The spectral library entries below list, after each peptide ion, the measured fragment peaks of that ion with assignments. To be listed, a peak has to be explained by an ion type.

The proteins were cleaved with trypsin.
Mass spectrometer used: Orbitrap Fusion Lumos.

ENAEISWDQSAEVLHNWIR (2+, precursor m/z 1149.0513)
> 102.055 | 1282 "a1"
> 159.092 | 1319 "immonium W"
> 175.119 | 3259 "y1"
> 186.086 | 1374 "int. NA"
> 201.087 | 3791 "int. AE"
> 226.082 | 3452 "b2-H2O"
> 244.093 | 3947 "b2"
> 274.119 | 1474 "int. SW"
> 288.202 | 1572 "y2"
> 297.120 | 7079 "b3-H2O"
> 315.129 | 5414 "b3"
> 389.147 | 1429 "int. SWD"
> 416.178 | 964 "a4"
> 426.161 | 4265 "b4-H2O"
> 427.147 | 1335 "b4-NH3"
> 444.171 | 6347 "b4"
> 474.281 | 2355 "y3"
> 539.245 | 1068 "b5-H2O"
> 588.325 | 4709 "y4"
> 668.347 | 1053 "y11-NH3²⁺"
> 708.357 | 1233 "y5-NH3"
> 725.385 | 9491 "y5"
> 838.465 | 7987 "y6"
> 937.541 | 5478 "y7"
> 1066.575 | 3525 "y8"
> 1137.615 | 5034 "y9"
> 1224.652 | 8803 "y10"
> 1335.681 | 4462 "y11-NH3"
> 1352.705 | 9999 "y11"
> 1450.712 | 1111 "y12-NH3"
> 1467.729 | 9452 "y12"
> 1653.819 | 3571 "y13"
> 1740.841 | 9828 "y14"
How sure: 0.99

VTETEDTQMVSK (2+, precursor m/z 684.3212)
> 102.055 | 1654 "immonium E"
> 129.102 | 1066 "y1-H2O"
> 130.086 | 804 "y1-NH3"
> 147.113 | 1511 "y1"
> 173.128 | 6157 "a2"
> 183.112 | 5639 "b2-H2O"
> 201.123 | 4480 "b2"
> 203.102 | 3366 "int. TE-CO"
> 213.087 | 1977 "int. TE-H2O"
> 230.113 | 700 "int. TQ"
> 231.097 | 3598 "int. TE"
> 234.144 | 4982 "y2"
> 312.155 | 3008 "b3-H2O"
> 314.133 | 989 "int. TET-H2O"
> 332.144 | 749 "int. TET"
> 333.212 | 2719 "y3"
> 345.140 | 1012 "int. DTQ"
> 464.253 | 3159 "y4"
> 476.179 | 1280 "int. DTQM"
> 592.310 | 1532 "y5"
> 693.359 | 3957 "y6"
> 808.385 | 6191 "y7"
> 937.427 | 5688 "y8"
> 1038.473 | 9999 "y9"
> 1149.507 | 2049 "y10-H2O"
> 1167.518 | 5746 "y10"
> 1250.552 | 2098 "y11-H2O"
> 1268.557 | 2084 "y11"
How sure: 0.99

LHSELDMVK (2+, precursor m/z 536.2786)
> 104.053 | 471 "immonium M"
> 110.071 | 2023 "immonium H"
> 129.102 | 1443 "y1-H2O"
> 130.086 | 1402 "y1-NH3"
> 147.113 | 3252 "y1"
> 217.081 | 420 "int. SE"
> 223.155 | 2297 "a2"
> 225.098 | 430 "int. HS"
> 246.181 | 1037 "y2"
> 251.150 | 7997 "b2"
> 338.182 | 581 "b3"
> 377.221 | 1564 "y3"
> 445.193 | 1186 "int. SELD"
> 467.223 | 397 "b4"
> 492.249 | 631 "y4"
> 605.332 | 872 "y5"
> 677.325 | 509 "b6-H2O"
> 695.338 | 1922 "b6"
> 734.375 | 1074 "y6"
> 803.396 | 455 "y7-H2O"
> 808.365 | 670 "b7-H2O"
> 821.406 | 9999 "y7"
> 826.375 | 1531 "b7"
> 940.455 | 2968 "y8-H2O"
> 958.464 | 9130 "y8"
How sure: 0.99